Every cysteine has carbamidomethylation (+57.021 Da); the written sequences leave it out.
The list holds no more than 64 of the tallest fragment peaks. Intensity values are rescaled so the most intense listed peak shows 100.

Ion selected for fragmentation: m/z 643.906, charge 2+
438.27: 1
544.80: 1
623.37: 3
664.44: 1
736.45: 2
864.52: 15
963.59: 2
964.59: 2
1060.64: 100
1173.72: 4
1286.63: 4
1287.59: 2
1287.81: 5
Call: LLPVGALYK[hydroxyisobutyryl]VK (prob. 85%) / LLPVGALYKVK[hydroxyisobutyryl] (prob. 5%)
The peaks do not settle the modification site.
Chemical formula: C63H107N13O15
Monoisotopic mass: 1285.8010 Da
From protein: 6-pyruvoyl tetrahydrobiopterin synthase (Pts, Q9R1Z7)
Protein positions: 120-130
Organism: Mus musculus
Ions assigned under the best match: internal-PVGAL (438.27), y4 (623.37), b7 (664.44), y5 (736.45), y7 (864.52), y8 (963.59), y9 (1060.64), y10 (1173.72)

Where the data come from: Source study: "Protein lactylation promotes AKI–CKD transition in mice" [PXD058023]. Sample species: Mus musculus. Sample conditions: material: kidney. The digesting enzyme was trypsin. Run on timsTOF Pro. Peaks come from MaxQuant's processed lists, in which most multiply charged fragments are given as 1+.